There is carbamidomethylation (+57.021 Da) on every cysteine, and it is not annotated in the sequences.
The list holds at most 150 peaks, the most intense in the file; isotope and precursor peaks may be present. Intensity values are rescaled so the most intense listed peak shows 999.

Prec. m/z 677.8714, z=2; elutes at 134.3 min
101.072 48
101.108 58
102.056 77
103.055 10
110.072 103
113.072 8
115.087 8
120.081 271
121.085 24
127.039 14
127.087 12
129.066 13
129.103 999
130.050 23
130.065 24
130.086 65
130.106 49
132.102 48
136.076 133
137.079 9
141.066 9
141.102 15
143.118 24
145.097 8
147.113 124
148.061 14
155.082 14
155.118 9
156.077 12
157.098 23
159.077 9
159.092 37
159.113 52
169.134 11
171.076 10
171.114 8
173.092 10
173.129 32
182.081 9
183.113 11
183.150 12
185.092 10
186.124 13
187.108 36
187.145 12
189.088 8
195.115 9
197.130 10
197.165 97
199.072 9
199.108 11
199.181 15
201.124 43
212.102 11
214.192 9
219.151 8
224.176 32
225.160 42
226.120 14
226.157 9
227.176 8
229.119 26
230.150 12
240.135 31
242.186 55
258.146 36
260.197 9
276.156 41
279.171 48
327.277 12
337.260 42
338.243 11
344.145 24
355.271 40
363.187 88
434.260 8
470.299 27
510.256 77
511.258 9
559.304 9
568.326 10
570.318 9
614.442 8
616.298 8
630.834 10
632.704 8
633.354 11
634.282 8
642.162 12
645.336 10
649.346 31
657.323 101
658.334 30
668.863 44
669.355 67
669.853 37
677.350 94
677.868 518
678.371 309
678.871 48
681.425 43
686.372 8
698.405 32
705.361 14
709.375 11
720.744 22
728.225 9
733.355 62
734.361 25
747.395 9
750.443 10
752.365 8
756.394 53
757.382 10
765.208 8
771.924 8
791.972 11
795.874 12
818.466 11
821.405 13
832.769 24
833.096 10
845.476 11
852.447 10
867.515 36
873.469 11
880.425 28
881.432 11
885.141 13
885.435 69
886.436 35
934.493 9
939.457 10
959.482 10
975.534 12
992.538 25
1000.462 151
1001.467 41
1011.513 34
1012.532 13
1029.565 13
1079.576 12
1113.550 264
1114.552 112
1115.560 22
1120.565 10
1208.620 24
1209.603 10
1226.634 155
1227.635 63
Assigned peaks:
- y1-H2O, 129.103
- p++, 677.868
- p++ isotope, 678.371
- immonium F, 120.081
- y9, 1113.550
- y10, 1226.634
- y8, 1000.462
- y1, 147.113
- y9 isotope, 1114.552
- y5, 657.323
- y3, 363.187
- y4, 510.256
- immonium E, 102.056
- y7, 885.435
- p-NH3++, 669.355
- y1-NH3, 130.086
- y10 isotope, 1227.635
- a1, 101.108
- b2, 242.186
- y6, 756.394
- p++ 2nd isotope, 678.871
- p-H2O++, 668.863
- int(LD-CO), 201.124
- b3-H2O, 337.260
- b2-NH3, 225.160
- y8 isotope, 1001.467
- y2, 276.156
- b3, 355.271
- p-NH3++ isotope, 669.853
- y2-H2O, 258.146
- y7 isotope, 886.436
- b6, 698.405
- b2-H2O, 224.176
- b4, 470.299
- int(LD), 229.119
- b8, 992.538
- b10, 1208.620
- immonium F isotope, 121.085
- int(DEV), 344.145
- y9 2nd isotope, 1115.560
- int(LL-CO), 199.181
- b9, 1079.576
- a3, 327.277
- b3-NH3, 338.243
- b7, 845.476
- y10-NH3, 1209.603
- a2, 214.192
- y4 isotope, 511.258
- int(LL), 227.176
Peptide call: KLLDEVFFSEK
Probability correct: 99%
Alternative assignments: -
Precursor mass error: +7.5 ppm; Protein: Proteasome subunit alpha type-4 (PSMA4, P25789); Neutral mass: 1353.728 Da

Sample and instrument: Species sampled: Homo sapiens. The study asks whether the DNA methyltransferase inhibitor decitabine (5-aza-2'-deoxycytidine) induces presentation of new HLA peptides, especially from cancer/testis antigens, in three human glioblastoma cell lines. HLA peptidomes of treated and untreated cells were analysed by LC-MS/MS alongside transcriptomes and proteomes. The sample: material: glioblastoma cell line cells. Peptide fragmentation: HCD.